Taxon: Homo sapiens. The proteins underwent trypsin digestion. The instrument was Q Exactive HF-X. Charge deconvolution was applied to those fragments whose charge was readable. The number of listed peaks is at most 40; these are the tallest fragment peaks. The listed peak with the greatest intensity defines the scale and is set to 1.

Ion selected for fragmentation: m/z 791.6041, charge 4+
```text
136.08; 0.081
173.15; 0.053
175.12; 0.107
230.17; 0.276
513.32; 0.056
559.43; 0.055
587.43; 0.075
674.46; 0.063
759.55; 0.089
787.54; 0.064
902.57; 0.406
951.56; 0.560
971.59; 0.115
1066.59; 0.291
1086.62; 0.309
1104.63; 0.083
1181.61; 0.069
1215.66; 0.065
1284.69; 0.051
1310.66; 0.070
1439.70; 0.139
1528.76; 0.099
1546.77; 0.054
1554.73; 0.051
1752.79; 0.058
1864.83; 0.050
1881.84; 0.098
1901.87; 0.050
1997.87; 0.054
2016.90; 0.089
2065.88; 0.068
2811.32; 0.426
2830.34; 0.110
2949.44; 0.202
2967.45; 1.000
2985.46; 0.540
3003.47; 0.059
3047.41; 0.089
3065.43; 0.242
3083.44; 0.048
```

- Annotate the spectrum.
  175.12  y(1) +R
951.56  y(5)
1066.59  y(6) +D
1181.61  y(7) +D
1310.66  y(8) +E
1439.70  y(9) +E
1554.73  y(10) +D
587.43  b(1) +[+229.1629]-K[+229.1629]
674.46  b(2) +S
787.54  b(3) +L
902.57  b(4) +D
1752.79  y(12)-98
1881.84  y(13)-98
971.59  b(5)-98
1086.62  b(6)-98
1215.66  b(7)-98
559.43  a(1)
759.55  a(3)
136.08  imm(Y)
230.17  cleaved tag

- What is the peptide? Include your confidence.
  [+229.1629]-K[+229.1629]SLDS[+79.9663]DES[+79.9663]EDEEDDYQQK[+229.1629]R (near certain)

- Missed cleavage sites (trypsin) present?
  Yes: after K1 and K18 (2 in all).

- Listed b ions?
  b1, b2, b3 and b4.